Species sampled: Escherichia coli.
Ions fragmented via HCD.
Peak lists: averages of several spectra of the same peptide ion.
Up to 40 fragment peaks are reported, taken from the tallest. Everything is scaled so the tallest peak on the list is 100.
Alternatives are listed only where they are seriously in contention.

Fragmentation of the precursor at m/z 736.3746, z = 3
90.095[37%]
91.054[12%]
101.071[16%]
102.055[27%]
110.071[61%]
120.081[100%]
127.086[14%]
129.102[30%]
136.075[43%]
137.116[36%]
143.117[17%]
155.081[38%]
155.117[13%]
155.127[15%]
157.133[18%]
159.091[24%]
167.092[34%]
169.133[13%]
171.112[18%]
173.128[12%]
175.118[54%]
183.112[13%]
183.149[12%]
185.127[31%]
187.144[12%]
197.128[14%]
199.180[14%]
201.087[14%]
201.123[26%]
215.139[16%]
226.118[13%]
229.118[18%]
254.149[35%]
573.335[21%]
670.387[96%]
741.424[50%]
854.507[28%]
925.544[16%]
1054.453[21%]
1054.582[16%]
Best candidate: GPLDH(cam)DGFSAVEAIAPGVIER, leaning; GPLD(cam)HDGFSAVEAIAPGVIER, doubtful; GPLDHD(cam)GFSAVEAIAPGVIER, doubtful
Protein: ATP synthase subunit alpha (atpA, P0ABB0)
Location: 119-139
Taxon: Escherichia coli
Marked peaks, assuming the first: 175.12 = y1 | 573.34 = y5 | 670.39 = y6 | 741.42 = y7 | 854.51 = y8 | 925.54 = y9 | 1054.58 = y10 | 155.08 = b2 | 1054.45 = b10 | 127.09 = a2 | 143.12 = int. AV-CO | 157.13 = int. AI-CO | 171.11 = int. AV | 185.13 = int. AI | 201.09 = int. EA | 201.12 = int. LD-CO | 226.12 = int. APG | 229.12 = int. LD | 254.15 = int. PGV | 102.06 = imm E | 110.07 = imm H | 120.08 = imm F